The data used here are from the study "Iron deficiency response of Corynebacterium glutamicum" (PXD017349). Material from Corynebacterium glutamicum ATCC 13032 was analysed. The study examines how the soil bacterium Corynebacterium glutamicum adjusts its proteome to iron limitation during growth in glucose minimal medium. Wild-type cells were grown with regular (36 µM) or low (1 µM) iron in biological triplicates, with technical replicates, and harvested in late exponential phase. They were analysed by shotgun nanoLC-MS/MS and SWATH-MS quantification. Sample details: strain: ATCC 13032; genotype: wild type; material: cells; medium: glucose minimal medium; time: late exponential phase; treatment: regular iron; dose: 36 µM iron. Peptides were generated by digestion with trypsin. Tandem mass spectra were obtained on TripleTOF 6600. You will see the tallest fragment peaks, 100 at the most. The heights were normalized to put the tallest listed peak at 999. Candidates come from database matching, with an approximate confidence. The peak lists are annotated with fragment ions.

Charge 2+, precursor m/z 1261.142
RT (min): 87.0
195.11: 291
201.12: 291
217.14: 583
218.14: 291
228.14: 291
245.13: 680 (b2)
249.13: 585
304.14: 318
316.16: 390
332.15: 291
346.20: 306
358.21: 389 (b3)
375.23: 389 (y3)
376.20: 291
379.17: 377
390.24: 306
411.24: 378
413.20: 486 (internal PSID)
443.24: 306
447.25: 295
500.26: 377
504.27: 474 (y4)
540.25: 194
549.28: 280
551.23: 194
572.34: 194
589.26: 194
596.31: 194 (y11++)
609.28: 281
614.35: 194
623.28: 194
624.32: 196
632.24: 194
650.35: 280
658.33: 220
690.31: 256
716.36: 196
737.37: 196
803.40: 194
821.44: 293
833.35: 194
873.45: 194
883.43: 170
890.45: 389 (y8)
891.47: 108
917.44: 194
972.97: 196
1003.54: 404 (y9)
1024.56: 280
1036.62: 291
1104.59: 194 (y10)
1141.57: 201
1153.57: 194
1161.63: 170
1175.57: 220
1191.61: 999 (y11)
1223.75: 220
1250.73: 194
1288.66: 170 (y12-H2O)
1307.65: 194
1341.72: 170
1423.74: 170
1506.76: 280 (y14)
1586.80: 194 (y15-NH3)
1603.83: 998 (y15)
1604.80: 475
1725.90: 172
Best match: MIITFTPNPSIDSTLSLGEELSR - 90%
Molecular formula: C110H181N27O38S; Monoisotopic mass: 2520.2782 Da; Intensity explained: 31%; Bond coverage: 10 of 22; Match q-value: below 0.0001; Protein match: Fructose-1-phosphate kinase and related fructose-6-phosphate kinase (PfkB) (Cgl1935, Q8NP81); Location: 1-23; Order taken from the database: M1-I2, T4-N8, S10-D12, S16-E19, L21-R23